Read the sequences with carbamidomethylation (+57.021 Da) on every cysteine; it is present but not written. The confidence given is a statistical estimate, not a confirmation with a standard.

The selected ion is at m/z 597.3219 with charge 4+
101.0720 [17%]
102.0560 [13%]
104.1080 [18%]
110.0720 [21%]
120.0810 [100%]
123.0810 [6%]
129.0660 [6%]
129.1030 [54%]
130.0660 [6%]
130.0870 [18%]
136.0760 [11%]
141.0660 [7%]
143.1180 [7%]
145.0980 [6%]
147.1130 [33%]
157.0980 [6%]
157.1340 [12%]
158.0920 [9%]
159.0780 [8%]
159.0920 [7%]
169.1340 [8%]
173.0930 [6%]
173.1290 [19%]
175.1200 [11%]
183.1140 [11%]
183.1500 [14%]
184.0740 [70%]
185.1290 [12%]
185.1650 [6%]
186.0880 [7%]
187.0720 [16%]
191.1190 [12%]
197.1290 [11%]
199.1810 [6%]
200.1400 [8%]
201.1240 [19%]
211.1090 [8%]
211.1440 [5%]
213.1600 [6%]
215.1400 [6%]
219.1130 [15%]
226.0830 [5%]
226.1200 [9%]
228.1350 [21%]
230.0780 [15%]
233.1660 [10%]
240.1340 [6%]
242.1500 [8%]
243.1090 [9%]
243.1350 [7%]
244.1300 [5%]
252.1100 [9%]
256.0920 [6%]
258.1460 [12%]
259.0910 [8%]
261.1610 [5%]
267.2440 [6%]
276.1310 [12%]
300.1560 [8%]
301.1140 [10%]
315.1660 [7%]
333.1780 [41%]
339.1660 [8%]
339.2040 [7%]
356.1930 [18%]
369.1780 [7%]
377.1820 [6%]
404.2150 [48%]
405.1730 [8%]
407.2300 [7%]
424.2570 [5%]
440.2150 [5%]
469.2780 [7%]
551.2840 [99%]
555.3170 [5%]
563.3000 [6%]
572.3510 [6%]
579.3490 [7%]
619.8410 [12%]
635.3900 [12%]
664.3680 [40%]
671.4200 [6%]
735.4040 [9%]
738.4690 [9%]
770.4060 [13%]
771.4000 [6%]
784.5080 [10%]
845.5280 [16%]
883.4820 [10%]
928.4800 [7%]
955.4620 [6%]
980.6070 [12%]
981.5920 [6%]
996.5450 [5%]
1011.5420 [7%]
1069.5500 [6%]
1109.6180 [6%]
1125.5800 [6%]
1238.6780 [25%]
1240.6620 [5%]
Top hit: LNQILRIEEELADNAIFAGEK (0.99)
Modified residues: none
Mass error: +1.9 ppm
Explained intensity: 59%
Bonds covered: 12 of 20
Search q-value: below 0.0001
Precursor neutral mass: 2385.258 Da
Fragment matches:
101.0720: immonium Q
102.0560: immonium E
120.0810: immonium F
129.0660: internal AG
129.1030: y1-H2O
130.0660: y2-NH3^2+
130.0870: y1-NH3
147.1130: y1
157.1340: internal LA-CO
158.0920: internal NA-CO
159.0780: internal AD-CO
185.1290: internal LA
186.0880: internal NA
187.0720: internal AD
191.1190: internal FA-CO
200.1400: a2
211.1090: b2-NH3
215.1400: internal IE-CO
219.1130: internal FA
228.1350: b2
230.0780: internal DN
233.1660: internal IF-CO
242.1500: internal QI
243.1090: internal NQ
243.1350: internal IE
258.1460: y2-H2O
259.0910: internal EE
261.1610: internal IF
300.1560: internal LAD
301.1140: internal ADN
315.1660: y3-H2O
333.1780: y3
339.1660: b3-NH3
356.1930: b3
404.2150: y4
469.2780: b4
551.2840: y5
555.3170: b9^2+
619.8410: b10^2+
664.3680: y6
735.4040: y7
738.4690: b6
1238.6780: b10

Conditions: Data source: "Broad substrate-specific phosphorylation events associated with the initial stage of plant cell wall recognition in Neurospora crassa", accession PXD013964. The sample material stems from Neurospora crassa. Sample details: strain: FGSC 2489; genotype: wild type; medium: Vogel's salts, pre-grown on 2% sucrose; treatment: D-xylose; dose: 2 mM; time: 2 minute. Protein digestion was performed with trypsin. MS/MS acquired on Q Exactive.